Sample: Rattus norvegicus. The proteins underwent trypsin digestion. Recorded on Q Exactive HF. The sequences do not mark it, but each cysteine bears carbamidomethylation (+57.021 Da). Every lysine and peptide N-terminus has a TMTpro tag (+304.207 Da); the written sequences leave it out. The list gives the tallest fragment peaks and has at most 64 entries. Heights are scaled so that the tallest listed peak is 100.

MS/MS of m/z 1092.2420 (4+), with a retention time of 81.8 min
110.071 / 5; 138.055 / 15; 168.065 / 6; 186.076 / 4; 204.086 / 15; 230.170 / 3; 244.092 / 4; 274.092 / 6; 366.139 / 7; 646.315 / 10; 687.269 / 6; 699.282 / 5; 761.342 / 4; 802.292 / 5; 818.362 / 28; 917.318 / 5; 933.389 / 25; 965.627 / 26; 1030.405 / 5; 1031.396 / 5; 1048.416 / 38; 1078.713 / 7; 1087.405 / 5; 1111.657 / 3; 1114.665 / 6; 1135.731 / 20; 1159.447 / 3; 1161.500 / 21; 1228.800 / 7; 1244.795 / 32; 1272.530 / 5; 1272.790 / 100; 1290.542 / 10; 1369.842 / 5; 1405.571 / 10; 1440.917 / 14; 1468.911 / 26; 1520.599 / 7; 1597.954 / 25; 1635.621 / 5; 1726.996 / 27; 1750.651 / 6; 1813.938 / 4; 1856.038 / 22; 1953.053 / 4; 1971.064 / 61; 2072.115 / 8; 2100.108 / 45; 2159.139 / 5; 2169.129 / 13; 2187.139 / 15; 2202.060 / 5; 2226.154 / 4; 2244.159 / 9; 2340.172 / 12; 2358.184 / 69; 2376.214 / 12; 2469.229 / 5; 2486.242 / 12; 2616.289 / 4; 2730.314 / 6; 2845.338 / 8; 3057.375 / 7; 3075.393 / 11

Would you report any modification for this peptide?
No reportable modification.

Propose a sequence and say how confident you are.
LKDLGHPVEEEDESGDQEDDDDELDDGDRDQDI (prob. 99%)

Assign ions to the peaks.
110.071 immonium H | 244.092 internal-DQ | 646.315 y5 | 699.282 internal-PVEEED | 761.342 y6 | 818.362 y7 | 933.389 y8 | 965.627 b3 | 1030.405 y9-18 | 1031.396 y9-17 | 1048.416 y9 | 1078.713 b4 | 1135.731 b5 | 1161.500 y10 | 1244.795 a6 | 1272.530 y11-18 | 1272.790 b6 | 1290.542 y11 | 1369.842 b7 | 1405.571 y12 | 1440.917 a8 | 1468.911 b8 | 1520.599 y13 | 1597.954 b9 | 1635.621 y14 | 1726.996 b10 | 1750.651 y15 | 1856.038 b11 | 1953.053 b12-18 | 1971.064 b12 | 2072.115 a13 | 2100.108 b13 | 2159.139 a14 | 2169.129 b14-18 | 2187.139 b14 | 2226.154 b15-18 | 2244.159 b15 | 2469.229 b17-18 | 2616.289 b18

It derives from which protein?
General vesicular transport factor p115 (Uso1, P41542), residues 927 to 959.

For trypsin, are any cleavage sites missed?
The chain stayed uncut after K2 and R29, which makes 2.

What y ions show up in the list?
y5, y6, y7, y8, y9, y10, y11, y12, y13, y14 and y15.

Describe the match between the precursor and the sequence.
The error is +2.1 ppm, given a calculated m/z of 1092.2397.